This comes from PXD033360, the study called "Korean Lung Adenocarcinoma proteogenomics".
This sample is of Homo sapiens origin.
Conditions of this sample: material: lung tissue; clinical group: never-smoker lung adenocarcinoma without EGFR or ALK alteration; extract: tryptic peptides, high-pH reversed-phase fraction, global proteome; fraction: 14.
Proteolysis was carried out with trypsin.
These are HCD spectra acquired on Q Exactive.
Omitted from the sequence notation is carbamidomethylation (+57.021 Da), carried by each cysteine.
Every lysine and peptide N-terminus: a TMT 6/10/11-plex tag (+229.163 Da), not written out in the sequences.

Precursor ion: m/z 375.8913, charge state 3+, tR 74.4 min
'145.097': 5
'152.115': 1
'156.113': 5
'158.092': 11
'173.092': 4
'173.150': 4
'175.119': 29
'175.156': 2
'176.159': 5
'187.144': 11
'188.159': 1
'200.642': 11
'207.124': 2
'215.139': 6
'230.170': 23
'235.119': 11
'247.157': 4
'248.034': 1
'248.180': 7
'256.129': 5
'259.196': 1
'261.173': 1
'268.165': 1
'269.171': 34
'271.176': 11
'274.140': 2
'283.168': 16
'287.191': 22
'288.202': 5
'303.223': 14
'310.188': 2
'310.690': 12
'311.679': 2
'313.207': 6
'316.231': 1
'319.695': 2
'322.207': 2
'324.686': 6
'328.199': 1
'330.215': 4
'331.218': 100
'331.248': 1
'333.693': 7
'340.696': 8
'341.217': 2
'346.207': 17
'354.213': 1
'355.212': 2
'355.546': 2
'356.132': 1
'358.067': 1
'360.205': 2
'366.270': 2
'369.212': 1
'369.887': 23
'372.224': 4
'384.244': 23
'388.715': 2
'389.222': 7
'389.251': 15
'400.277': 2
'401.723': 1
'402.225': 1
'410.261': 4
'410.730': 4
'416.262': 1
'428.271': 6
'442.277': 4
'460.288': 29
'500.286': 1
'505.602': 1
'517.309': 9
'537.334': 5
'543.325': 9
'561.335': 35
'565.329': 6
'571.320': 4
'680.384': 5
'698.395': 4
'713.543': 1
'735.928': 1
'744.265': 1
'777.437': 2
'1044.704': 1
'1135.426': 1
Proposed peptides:
  TPHTATLR	very strong
Elemental formula: C46[13C]4H85N14[15N]O14; Error: +1.4 ppm; Explained intensity: 68%; Observed mass: 1124.652 Da; Stretches of unproven order: none
Ion assignments:
m/z 331.218: b1+
m/z 561.335: y5+
m/z 175.119: y1+
m/z 460.288: y4+
m/z 230.170: cleaved tag
m/z 369.887: parent-H2O+++
m/z 283.168: b3++
m/z 389.251: y3+
m/z 303.223: a1+
m/z 235.119: internal PH
m/z 271.176: y2-NH3+
m/z 158.092: y1-NH3+
m/z 187.144: internal TL-CO
m/z 543.325: y5-H2O+
m/z 340.696: y6-H2O++
m/z 333.693: b4++
m/z 389.222: y7-H2O++
m/z 324.686: b4-H2O++
m/z 565.329: b3+
m/z 428.271: b2+
m/z 215.139: internal TL
m/z 680.384: y6-H2O+
m/z 145.097: internal TA-CO
m/z 256.129: internal TAT-H2O
m/z 288.202: y2+
m/z 537.334: a3+
m/z 442.277: y4-H2O+
m/z 173.092: internal TA
m/z 410.730: b6-H2O++
m/z 410.261: b2-H2O+
m/z 698.395: y6+
m/z 372.224: y3-NH3+
m/z 207.124: internal PH-CO
m/z 274.140: internal TAT
m/z 360.205: b5-H2O++
m/z 777.437: y7-H2O+
m/z 400.277: a2+
m/z 369.212: b5++